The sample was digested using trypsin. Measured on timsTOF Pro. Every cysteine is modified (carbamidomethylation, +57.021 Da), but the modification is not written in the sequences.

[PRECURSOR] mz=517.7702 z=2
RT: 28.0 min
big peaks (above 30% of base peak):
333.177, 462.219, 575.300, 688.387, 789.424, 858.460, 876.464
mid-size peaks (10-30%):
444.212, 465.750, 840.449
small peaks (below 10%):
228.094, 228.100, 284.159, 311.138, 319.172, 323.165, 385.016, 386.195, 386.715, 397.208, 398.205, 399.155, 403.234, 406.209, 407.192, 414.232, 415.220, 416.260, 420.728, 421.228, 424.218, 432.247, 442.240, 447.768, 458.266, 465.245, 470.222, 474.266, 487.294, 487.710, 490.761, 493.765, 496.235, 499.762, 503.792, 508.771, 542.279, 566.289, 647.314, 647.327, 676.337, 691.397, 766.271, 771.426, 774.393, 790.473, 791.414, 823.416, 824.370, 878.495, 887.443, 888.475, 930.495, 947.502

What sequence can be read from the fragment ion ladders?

The precursor ion (m/z 517.7702, charge 2+) has a neutral mass of 1033.526 Da.

Take water plus a proton (19.018) as the start and read the y series from the C-terminus:
y ion 333.177: +314.159 = a gap consistent with K + W
y ion 462.219: +129.042 = E
y ion 575.300: +113.081 = L/I
y ion 688.387: +113.087 = L/I
y ion 789.424: +101.037 = T
y ion 876.464: +87.040 = S
y ion 947.502: +71.038 = A
Last y ion to whole peptide (MH+): 87.03 = S

Together the steps give SASTLLE[314.159], with each open stretch written as its mass. L stands for leucine or isoleucine, which have the same mass.

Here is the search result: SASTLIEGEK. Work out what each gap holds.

Gap 314.159 -> GEK (314.159)
Peptide mass: 1033.529 Da (calculated).

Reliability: 0.99
Interpreted peaks: 333.18 y3, 462.22 y4, 575.30 y5, 688.39 y6, 789.42 y7, 876.46 y8, 947.50 y9, 444.21 y4-H2O, 771.43 y7-H2O, 386.72 y7-NH3++, 858.46 y8-H2O, 465.25 y9-H2O++, 465.75 y9-NH3++, 228.10 b3-H2O, 508.77 precursor-H2O++